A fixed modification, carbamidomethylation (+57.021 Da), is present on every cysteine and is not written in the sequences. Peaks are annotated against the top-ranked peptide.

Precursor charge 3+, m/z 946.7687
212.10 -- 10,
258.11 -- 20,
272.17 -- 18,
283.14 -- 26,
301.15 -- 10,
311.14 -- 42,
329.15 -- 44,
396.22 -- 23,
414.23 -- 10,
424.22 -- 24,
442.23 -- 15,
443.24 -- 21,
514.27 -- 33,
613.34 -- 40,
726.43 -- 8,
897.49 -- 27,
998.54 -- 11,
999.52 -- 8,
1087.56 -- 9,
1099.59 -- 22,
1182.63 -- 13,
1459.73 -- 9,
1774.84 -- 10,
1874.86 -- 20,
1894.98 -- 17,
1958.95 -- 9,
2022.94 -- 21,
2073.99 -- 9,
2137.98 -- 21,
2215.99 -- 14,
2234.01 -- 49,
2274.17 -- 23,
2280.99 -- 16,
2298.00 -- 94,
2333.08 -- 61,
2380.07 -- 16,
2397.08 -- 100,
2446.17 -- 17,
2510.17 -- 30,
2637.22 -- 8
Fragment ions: 272.17 [y_2]; 443.24 [y_4]; 514.27 [y_5]; 613.34 [y_6]; 726.43 [y_7]; 897.49 [y_9]; 998.54 [y_10]; 1099.59 [y_11]; 1774.84 [y_17]; 2022.94 [y_19]; 2137.98 [y_20]; 2298.00 [y_21]; 2397.08 [y_22]; 2510.17 [y_23]; 258.11 [b_3]; 329.15 [b_4]; 442.23 [b_5]; 1182.63 [y_12-CH4SO]; 1459.73 [y_14-CH4SO]; 1958.95 [y_19-CH4SO]; 2073.99 [y_20-CH4SO]; 2234.01 [y_21-CH4SO]; 2280.99 [y_21-NH3]; 2333.08 [y_22-CH4SO]; 2380.07 [y_22-NH3]; 2446.17 [y_23-CH4SO]; 311.14 [b_4-H2O]; 424.22 [b_5-H2O]; 301.15 [a_4]; 414.23 [a_5]; 212.10 [internal-NP]
Interpretation: EAGAIVCDFTGGHNYM[Oxidation]TTGNIVAGNPR
Reliability: almost certain
Theoretical neutral mass: 2837.2861 Da; Mass error: -0.6 ppm; Matched intensity: 85%; Cleavages seen: 15 of 26; From protein: Inositol-1-monophosphatase (suhB, A0A126PKM2); Location: 222-248; Taxon: Enterobacter cloacae; Precursor neutral mass: 2837.284 Da

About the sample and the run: The sample originates from Enterobacter cloacae. Digestion: trypsin. Measurements were performed with Q Exactive Plus as the instrument. Fragment m/z values are singly charged equivalents where a charge could be assigned, and as recorded otherwise.